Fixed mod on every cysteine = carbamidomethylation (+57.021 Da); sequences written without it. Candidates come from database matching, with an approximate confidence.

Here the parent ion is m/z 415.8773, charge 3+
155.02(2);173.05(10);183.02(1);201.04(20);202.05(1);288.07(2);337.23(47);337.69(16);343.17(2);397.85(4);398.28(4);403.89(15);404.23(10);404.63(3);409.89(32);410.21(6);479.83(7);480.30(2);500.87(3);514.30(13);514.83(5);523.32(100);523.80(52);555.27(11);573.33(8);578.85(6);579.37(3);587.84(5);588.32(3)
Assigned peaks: 523.32 (y9²⁺); 337.23 (y5²⁺); 409.89 (prec-H2O³⁺); 201.04 (b2); 514.30 (y9-H2O²⁺); 555.27 (b6-H2O); 404.23 (y3); 173.05 (a2); 573.33 (b6); 479.83 (y8²⁺); 578.85 (y10-H2O²⁺); 587.84 (y10²⁺); 288.07 (b3)
Peptide call: AESGIDLRNDR (confidence 0.99)
Modified residues: none
Chemical formula: C49H84N18O20
Precursor mass error: -0.7 ppm
Explained intensity: 69%
From protein: Chaperone protein DnaK (dnaK, A0A1E7YMD0)
Residues: 246-256
Organism: Acidithiobacillus caldus
Precursor neutral mass: 1244.610 Da
Order not shown by the fragments: G4-D6, L7-R8, N9-R11

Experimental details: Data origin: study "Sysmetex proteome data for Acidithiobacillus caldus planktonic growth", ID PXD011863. The sample was sourced from Acidithiobacillus caldus. The sample: material: planktonic cells. Digestion was done with trypsin. Instrument | LTQ Orbitrap Elite. Fragment m/z values are accurate only to about 0.5.